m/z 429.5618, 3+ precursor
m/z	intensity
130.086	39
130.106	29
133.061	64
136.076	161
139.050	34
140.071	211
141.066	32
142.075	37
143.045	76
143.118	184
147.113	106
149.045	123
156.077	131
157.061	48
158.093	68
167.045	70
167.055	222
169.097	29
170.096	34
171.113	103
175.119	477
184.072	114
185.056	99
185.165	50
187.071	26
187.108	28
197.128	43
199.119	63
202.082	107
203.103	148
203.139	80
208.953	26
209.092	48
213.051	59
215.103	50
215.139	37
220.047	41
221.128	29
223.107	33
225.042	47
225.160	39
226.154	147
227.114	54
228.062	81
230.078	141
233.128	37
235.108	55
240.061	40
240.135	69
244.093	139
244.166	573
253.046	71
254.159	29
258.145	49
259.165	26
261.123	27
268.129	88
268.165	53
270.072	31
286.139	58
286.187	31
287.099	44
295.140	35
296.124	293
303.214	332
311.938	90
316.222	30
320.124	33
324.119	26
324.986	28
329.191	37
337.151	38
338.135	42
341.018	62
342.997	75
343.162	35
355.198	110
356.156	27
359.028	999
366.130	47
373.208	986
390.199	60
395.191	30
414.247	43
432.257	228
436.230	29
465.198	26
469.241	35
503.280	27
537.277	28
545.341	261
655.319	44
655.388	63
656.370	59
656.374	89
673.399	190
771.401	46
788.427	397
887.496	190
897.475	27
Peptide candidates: {"NDGLVDQLEKR": 0.99}
PTMs: none; Formula: C53H91N17O20; Calculated mass: 1285.6626 Da; Bond coverage: 9 of 10; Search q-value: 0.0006; Protein: Serpin family D member 1 (SERPIND1, F7BM31); Residues: 20-30; Protein's organism: Equus caballus; Measured neutral mass: 1285.664 Da; Order taken from the database: N1-D2
Ion assignments: y1-17 158.09 | y1 175.12 | a2 202.08 | b2-17 213.05 | b2 230.08 | b3-17 270.07 | int. DGL 286.14 | y2-17 286.19 | b3 287.10 | y2 303.21 | int. VDQ 343.16 | y3-18 414.25 | y3 432.26 | y4 545.34 | y5-18 655.39 | y5-17 656.37 | y5 673.40 | y6-17 771.40 | y6 788.43 | y7 887.50

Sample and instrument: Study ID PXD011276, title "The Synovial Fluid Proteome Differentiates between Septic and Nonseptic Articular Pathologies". Source species: Equus caballus. Sample conditions: material: synovial fluid; health: osteochondrosis; extract: ProteoMiner low-abundance protein enrichment, on-bead tryptic digest. The protein sample was treated with trypsin for digestion. Data were collected on Q Exactive.